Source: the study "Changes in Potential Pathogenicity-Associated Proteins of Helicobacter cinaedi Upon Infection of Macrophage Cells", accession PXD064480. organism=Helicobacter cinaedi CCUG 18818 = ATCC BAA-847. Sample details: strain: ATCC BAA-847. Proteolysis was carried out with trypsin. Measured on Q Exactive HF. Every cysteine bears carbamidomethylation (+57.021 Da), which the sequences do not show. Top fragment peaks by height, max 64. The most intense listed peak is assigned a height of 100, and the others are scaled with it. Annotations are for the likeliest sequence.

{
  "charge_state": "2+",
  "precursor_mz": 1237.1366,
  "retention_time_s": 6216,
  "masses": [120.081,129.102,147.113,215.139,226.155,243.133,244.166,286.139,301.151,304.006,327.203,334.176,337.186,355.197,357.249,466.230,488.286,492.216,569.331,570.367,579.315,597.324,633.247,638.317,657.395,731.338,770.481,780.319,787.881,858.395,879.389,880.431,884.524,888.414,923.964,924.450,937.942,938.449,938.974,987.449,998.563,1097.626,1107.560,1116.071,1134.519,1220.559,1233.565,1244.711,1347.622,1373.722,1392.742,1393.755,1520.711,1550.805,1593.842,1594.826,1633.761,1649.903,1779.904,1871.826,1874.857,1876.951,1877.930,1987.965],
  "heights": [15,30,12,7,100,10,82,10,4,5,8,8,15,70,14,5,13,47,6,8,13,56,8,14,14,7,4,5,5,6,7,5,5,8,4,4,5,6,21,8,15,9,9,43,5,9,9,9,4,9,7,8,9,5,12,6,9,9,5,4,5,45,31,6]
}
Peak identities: 147.113: y1 +K, 244.166: y2 +P, 357.249: y3 +I, 570.367: y6 +GGV, 657.395: y7 +S, 770.481: y8 +I, 884.524: y9 +N, 998.563: y10 +N, 1097.626: y11 +V, 1244.711: y12 +F, 1373.722: y13 +E, 1593.842: y15 +GY, 1779.904: y17 +GE, 1876.951: y18 +P, 938.974: y18^2, 1116.071: y21^2 +PKE, 243.133: b2 +LE, 597.324: b5 +PKE, 880.431: b8 +PGE, 129.102: y1-18, 226.155: y2-18, 1987.965: y19-18, 1107.560: y21-17^2, 579.315: b5-18, 215.139: a2, 569.331: a5, 301.151: internal SGGV, 327.203: internal GGVI, 337.186: internal EPK-18, 355.197: internal EPK, 638.317: internal PKEPGE, 120.081: immonium F
Peptide call: LEPKEPGEGYEFVNNISGGVIPK
Reliability: very high
Close rivals: n/a
Chemical formula: C112H173N27O36
Mass error: +2.0 ppm
Intensity explained: 71%
Bond coverage: 15 of 22
Source protein: Elongation factor G (fusA, A0AAI8MNR2)
Location: 513-535
Observed mass: 2472.259 Da
Stretches of unproven order: L1-E2, P3-E5, G7-E8, G9-Y10, G18-V20